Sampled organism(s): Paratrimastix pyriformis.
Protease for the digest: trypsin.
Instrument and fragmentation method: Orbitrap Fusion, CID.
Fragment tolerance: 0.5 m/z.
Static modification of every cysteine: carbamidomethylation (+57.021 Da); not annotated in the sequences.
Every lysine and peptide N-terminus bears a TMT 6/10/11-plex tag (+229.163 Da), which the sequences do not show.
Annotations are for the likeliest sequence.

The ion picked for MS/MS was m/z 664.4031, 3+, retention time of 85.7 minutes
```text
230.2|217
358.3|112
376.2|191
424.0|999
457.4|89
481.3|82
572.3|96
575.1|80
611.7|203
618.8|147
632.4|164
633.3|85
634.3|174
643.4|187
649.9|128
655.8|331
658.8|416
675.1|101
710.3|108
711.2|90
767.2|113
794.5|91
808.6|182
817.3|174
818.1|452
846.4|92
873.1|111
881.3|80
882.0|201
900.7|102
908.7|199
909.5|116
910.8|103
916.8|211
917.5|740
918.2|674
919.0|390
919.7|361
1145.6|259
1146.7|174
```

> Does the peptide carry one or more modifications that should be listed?
No.

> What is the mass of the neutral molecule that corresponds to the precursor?
1990.187 Da. Working: subtract the proton mass 1.00728 from the m/z, then multiply by 3.

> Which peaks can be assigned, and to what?
358.3 = b1 or y1-H2O, 376.2 = y1, 424.0 = y3++, 481.3 = y4++, 572.3 = b3, 618.8 = y6++, 643.4 = b4, 658.8 = parent-H2O+++, 675.1 = y7++, 710.3 = y8++, 767.2 = y9++, 808.6 = b10++ or y10-H2O++, 846.4 = y3, 1145.6 = b8, 1146.7 = b8 M+1

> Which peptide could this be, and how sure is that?
QTLALCNDLKK
Conf.: firm

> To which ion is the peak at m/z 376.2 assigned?
Peak at m/z 376.2, assigned y1: the last residue (K), charge 1+.

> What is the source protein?
Cation-chloride cotransporter (PAPYR_11835, A0ABQ8U6Q1), residues 649 to 659.

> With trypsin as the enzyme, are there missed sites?
Cleavage did not occur after K10; the total is 1.